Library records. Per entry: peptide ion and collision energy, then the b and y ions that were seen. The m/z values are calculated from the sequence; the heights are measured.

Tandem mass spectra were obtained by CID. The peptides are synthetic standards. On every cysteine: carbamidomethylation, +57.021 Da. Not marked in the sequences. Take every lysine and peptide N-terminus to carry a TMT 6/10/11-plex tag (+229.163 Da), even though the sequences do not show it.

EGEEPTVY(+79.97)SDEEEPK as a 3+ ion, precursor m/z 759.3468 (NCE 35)
237.168	1	y2++
301.689	1	y3++
359.213	2	b1
366.210	1	y4++
376.276	12	y1
430.732	1	y5++
473.328	100	y2
488.245	5	y6++
531.761	1	y7++
545.277	4	b3
602.371	17	y3
653.276	5	y8++
674.319	25	b4
702.810	11	y9++
731.414	22	y4
771.372	1	b5
801.861	3	y11++
860.456	3	y5
872.420	6	b6
930.903	2	y13++
959.414	1	y14++
971.488	40	b7
975.483	4	y6
1062.515	2	y7
1214.518	16	b8
1301.550	4	b9
1416.577	4	b10
1545.620	3	b11

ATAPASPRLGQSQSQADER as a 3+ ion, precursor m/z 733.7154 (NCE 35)
301.207	3	b1
304.162	24	y2
402.255	3	b2
473.292	6	b3
491.288	2	b8++
640.370	3	b11++
641.382	3	b5
683.886	1	b12++
705.316	2	y6
747.915	3	b13++
791.431	2	b14++
855.460	4	b15++
863.927	6	y16++
890.979	4	b16++
899.446	4	y17++
920.407	2	y8
948.492	100	b17++
949.969	46	y18++
1013.014	13	b18++
1105.487	1	y10

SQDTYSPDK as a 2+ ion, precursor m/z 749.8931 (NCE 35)
317.202	6	b1
376.276	84	y1
445.261	9	b2
491.303	3	y2
560.288	100	b3
588.355	39	y3
661.335	13	b4
675.387	28	y4
824.399	20	b5
838.451	13	y5
911.431	28	b6
939.498	69	y6
1008.484	2	b7
1054.525	8	y7
1123.510	70	b8
1182.584	3	y8

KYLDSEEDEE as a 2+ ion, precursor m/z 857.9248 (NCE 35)
533.321	4	b5++
587.428	6	b1
597.842	19	b6++
662.363	25	b7++
719.877	100	b8++
737.247	2	y6
750.491	4	b2
784.398	59	b9++
863.576	1	b3
978.602	15	b4
1065.635	1	b5
1128.422	1	y9
1194.677	3	b6
1323.720	2	b7
1438.747	2	b8

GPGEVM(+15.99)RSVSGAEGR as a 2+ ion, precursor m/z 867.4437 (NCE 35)
287.192	6	b1
432.220	6	y4
441.266	6	b3
489.242	16	y5
570.308	68	b4
576.274	13	y6
579.811	6	b9++
582.793	6	y11++
623.327	3	b10++
669.377	13	b5
675.342	19	y7
687.356	6	b12++
724.352	16	y14++
751.877	26	b13++
762.374	45	y8
780.388	39	b14++
816.412	39	b6
918.475	10	y9
972.513	10	b7
1059.545	3	b8
1158.614	6	b9
1164.579	23	y11
1245.646	6	b10
1302.667	3	b11
1373.704	6	b12
1447.696	3	y14
1502.747	100	b13
1559.769	16	b14

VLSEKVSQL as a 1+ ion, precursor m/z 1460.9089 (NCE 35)
442.323	2	b2
529.355	3	b3
658.397	9	b4
803.519	20	y5
932.561	6	y6
1015.655	97	b5
1019.593	21	y7
1114.724	100	b6
1132.677	35	y8
1201.756	35	b7
1329.814	89	b8

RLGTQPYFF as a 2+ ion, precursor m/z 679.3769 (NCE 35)
313.155	8	y2
329.216	4	b4++
386.271	4	b1
393.245	9	b5++
441.772	16	b6++
476.218	3	y3
523.303	73	b7++
556.377	2	b3
573.271	11	y4
596.837	100	b8++
657.424	12	b4
785.483	25	b5
882.536	3	b6
1045.599	11	b7
1192.668	1	b8

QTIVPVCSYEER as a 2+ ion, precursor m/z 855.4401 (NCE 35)
304.162	13	y2
358.229	20	b1
433.204	1	y3
459.276	19	b2
572.361	52	b3
596.267	2	y4
671.429	83	b4
676.829	1	y11++
683.299	5	y5
768.482	2	b5
843.330	5	y6
867.550	7	b6
942.399	2	y7
1027.581	5	b7
1039.451	100	y8
1114.613	3	b8
1138.520	44	y9
1251.604	13	y10
1277.676	2	b9
1352.651	29	y11
1406.719	19	b10
1535.761	12	b11

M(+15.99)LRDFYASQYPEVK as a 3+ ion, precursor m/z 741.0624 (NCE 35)
351.223	15	y4++
376.276	16	y1
377.206	3	b1
381.212	7	b4++
432.755	8	y5++
475.344	19	y2
490.290	2	b2
536.278	1	b6++
540.300	3	y7++
571.797	4	b7++
604.387	9	y3
615.313	4	b8++
646.391	2	b3
679.342	47	b9++
701.440	100	y4
730.885	1	y10++
761.418	57	b4
809.400	2	b11++
864.503	12	y5
866.449	2	y12++
873.922	6	b12++
922.991	4	y13++
923.456	8	b13++
992.561	2	y6
1071.549	1	b6
1079.593	3	y7
1142.587	2	b7
1229.619	2	b8
1357.677	4	b9
1460.762	3	y10
1520.740	5	b10

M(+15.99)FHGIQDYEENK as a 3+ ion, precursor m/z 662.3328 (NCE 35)
331.170	8	b3++
359.681	21	b4++
376.276	29	y1
377.206	4	b1
416.223	21	b5++
480.252	29	b6++
490.319	42	y2
524.274	4	b2
537.766	75	b7++
577.780	8	y7++
619.361	100	y3
634.322	21	y8++
683.819	42	b9++
718.354	4	b4
731.362	12	y10++
748.340	8	b10++
748.404	96	y4
831.438	21	b5
911.467	33	y5
1026.494	21	y6
1154.553	4	y7

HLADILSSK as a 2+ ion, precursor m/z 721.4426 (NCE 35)
367.229	35	b1
376.276	19	y1
463.308	14	y2
480.313	31	b2
550.340	36	y3
551.350	30	b3
663.424	41	y4
666.377	100	b4
776.508	86	y5
779.461	27	b5
891.535	29	y6
892.545	35	b6
962.572	54	y7
979.577	6	b7
1066.609	5	b8
1075.656	44	y8

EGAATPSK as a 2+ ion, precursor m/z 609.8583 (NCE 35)
331.208	14	y4++
359.213	23	b1
366.726	1	y5++
376.276	22	y1
402.245	1	y6++
416.234	15	b2
463.308	6	y2
487.271	36	b3
558.308	44	b4
560.361	100	y3
659.356	59	b5
661.408	34	y4
732.445	32	y5
756.409	2	b6
803.482	8	y6
843.441	7	b7
860.504	35	y7

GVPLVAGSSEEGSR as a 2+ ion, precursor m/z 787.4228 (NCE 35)
287.192	21	b1
319.172	8	y3
386.260	37	b2
448.215	9	y4
483.313	2	b3
577.258	1	y5
594.796	1	y12++
596.397	14	b4
664.290	2	y6
695.465	17	b5
751.322	3	y7
766.502	12	b6
808.343	11	y8
823.524	3	b7
879.380	19	y9
910.556	3	b8
978.449	10	y10
997.588	2	b9
1091.533	4	y11
1126.631	9	b10
1188.585	100	y12
1255.673	9	b11
1287.654	3	y13
1399.727	2	b13